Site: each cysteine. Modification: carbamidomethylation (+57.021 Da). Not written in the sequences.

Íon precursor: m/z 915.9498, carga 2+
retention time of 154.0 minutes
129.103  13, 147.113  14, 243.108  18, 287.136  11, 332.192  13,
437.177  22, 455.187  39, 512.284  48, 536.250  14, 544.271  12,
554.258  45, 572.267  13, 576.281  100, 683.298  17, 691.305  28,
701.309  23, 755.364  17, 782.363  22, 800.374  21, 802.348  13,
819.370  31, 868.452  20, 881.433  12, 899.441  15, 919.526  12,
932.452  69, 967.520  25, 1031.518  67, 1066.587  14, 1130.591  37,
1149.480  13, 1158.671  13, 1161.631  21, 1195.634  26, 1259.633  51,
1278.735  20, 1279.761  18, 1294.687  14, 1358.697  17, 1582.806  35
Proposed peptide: GAGTGEVEVVIQDPM(+15.99)GQK [0.99]
Molecular formula: C76H127N21O29S | Theoretical neutral mass: 1829.8829 Da | Matched intensity: 81% | Species: Homo sapiens
Peak labels:
m/z 147.113: y1
m/z 332.192: y3
m/z 576.281: y5
m/z 691.305: y6
m/z 819.370: y7
m/z 932.452: y8
m/z 1031.518: y9
m/z 1130.591: y10
m/z 1259.633: y11
m/z 1358.697: y12
m/z 287.136: b4
m/z 572.267: b7
m/z 701.309: b8
m/z 800.374: b9
m/z 899.441: b10
m/z 129.103: y1-H2O
m/z 512.284: y5-CH4SO
m/z 755.364: y7-CH4SO
m/z 802.348: y7-NH3
m/z 868.452: y8-CH4SO
m/z 967.520: y9-CH4SO
m/z 1066.587: y10-CH4SO
m/z 1195.634: y11-CH4SO
m/z 455.187: b6-H2O
m/z 554.258: b7-H2O
m/z 683.298: b8-H2O
m/z 782.363: b9-H2O
m/z 881.433: b10-H2O
m/z 544.271: a7

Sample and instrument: The origin of the sample is Homo sapiens. The method of fragmentation was HCD.